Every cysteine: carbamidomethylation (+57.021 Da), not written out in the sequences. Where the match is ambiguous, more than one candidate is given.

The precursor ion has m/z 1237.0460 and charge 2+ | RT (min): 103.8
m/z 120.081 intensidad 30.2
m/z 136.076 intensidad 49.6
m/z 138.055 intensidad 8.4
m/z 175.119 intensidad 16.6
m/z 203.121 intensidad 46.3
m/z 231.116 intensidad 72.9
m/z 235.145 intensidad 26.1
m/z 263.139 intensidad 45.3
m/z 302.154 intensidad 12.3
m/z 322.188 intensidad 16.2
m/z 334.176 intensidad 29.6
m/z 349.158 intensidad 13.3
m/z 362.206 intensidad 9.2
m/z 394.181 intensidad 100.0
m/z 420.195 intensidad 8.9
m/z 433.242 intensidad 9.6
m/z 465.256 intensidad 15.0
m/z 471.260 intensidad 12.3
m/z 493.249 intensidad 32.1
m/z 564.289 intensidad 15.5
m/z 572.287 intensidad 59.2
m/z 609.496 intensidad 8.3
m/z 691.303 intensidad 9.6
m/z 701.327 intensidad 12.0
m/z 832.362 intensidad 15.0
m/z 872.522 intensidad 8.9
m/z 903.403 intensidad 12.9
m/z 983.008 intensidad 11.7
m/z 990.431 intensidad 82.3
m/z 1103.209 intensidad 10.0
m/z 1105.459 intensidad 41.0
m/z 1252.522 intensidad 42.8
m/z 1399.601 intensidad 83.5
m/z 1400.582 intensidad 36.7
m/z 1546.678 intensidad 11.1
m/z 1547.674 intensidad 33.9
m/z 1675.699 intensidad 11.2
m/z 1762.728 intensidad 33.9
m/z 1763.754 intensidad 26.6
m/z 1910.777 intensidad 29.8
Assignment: MVYVAFSEFFFDSAMESYFR
P(correct): 99%
PTMs: none
Molecular formula: C118H157N23O32S2
Mass error: -1.3 ppm
Taxon: Homo sapiens
Precursor neutral mass: 2472.077 Da
Annotated peaks: 175.119 is y1 | 322.188 is y2 | 572.287 is y4 | 701.327 is y5 | 832.362 is y6 | 903.403 is y7 | 990.431 is y8 | 1105.459 is y9 | 1252.522 is y10 | 1399.601 is y11 | 1546.678 is y12 | 1675.699 is y13 | 1762.728 is y14 | 231.116 is b2 | 394.181 is b3 | 493.249 is b4 | 564.289 is b5 | 691.303 is y11-H2O++ | 203.121 is a2 | 465.256 is a4 | 235.145 is internal VY-CO | 263.139 is internal VY | 334.176 is internal YVA | 362.206 is internal VYV | 433.242 is internal VYVA | 120.081 is immonium F | 136.076 is immonium Y

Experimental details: Taxonomy: Homo sapiens. Experimental condition: method: LC-MS/MS Q Exactive. Protease: trypsin. The experiment used HCD for fragmentation.